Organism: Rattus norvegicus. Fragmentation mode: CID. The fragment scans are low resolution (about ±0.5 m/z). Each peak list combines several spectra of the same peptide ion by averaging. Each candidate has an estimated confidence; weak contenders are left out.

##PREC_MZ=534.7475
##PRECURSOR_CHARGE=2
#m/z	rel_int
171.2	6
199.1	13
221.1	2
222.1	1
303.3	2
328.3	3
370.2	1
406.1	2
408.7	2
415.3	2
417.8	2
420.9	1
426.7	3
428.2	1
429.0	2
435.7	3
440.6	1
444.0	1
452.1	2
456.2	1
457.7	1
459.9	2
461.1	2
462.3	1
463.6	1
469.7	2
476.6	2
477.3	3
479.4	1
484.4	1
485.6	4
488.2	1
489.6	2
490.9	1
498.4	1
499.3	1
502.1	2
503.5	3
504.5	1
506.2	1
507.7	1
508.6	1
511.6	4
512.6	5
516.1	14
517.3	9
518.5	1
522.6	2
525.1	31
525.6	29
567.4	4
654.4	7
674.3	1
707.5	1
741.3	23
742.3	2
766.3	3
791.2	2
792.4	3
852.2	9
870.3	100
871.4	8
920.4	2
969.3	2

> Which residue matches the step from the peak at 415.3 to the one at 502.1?
The gap is 86.8, which matches serine (S), residue mass 87.0.

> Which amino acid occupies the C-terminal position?
Lysine, i.e. K.

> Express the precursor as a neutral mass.
Neutral mass = 2 × (m/z − 1.00728) = 1067.480 Da.

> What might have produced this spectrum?
VVESSDCTTK [very strong]

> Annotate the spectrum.
  452.1 y4
  567.4 y5
  654.4 y6
  741.3 y7
  870.3 y8
  435.7 y8 2+
  969.3 y9
  199.1 b2
  328.3 b3
  415.3 b4
  502.1 b5
  852.2 y8-H2O
  171.2 a2
  525.6 precursor-H2O 2+
  742.3 y7 isotope
  871.4 y8 isotope

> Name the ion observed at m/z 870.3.
At m/z 870.3: y8, corresponding to the last 8 residues (ESSDCTTK), charge 1+.